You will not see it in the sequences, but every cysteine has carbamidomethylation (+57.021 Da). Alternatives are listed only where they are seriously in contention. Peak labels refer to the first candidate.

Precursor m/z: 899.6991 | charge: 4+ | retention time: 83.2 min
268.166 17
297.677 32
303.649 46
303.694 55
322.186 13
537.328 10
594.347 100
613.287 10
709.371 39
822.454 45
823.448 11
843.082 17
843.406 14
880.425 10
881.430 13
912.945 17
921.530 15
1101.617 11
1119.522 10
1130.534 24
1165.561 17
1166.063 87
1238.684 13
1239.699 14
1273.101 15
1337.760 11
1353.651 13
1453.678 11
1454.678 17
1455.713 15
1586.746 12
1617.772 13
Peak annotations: 537.33 = y4 | 594.35 = y5 +G | 297.68 = y5(2+) | 709.37 = y6 +D | 822.45 = y7 +L | 921.53 = y8 +V | 912.95 = y16(2+) | 322.19 = b3 +ALH | 880.43 = b8-H2O | 881.43 = b8-NH3
Top candidate: ALHDNFSIKEGLMTTIHAYTGDQMVLDGPHRK
Probability: 60%
Neutral mass: 3594.767 Da

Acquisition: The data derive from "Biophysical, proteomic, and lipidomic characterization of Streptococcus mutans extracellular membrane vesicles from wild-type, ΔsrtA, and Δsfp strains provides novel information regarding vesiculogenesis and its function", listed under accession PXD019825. This sample is of Streptococcus mutans serotype C origin. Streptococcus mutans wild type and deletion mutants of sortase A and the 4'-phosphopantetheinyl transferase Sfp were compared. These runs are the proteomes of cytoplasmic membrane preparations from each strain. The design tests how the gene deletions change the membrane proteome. Sample details: material: cytoplasmic membrane; medium: Terleckyj defined medium; genotype: wild type. Cleavage enzyme: trypsin. Instrument | Q Exactive HF.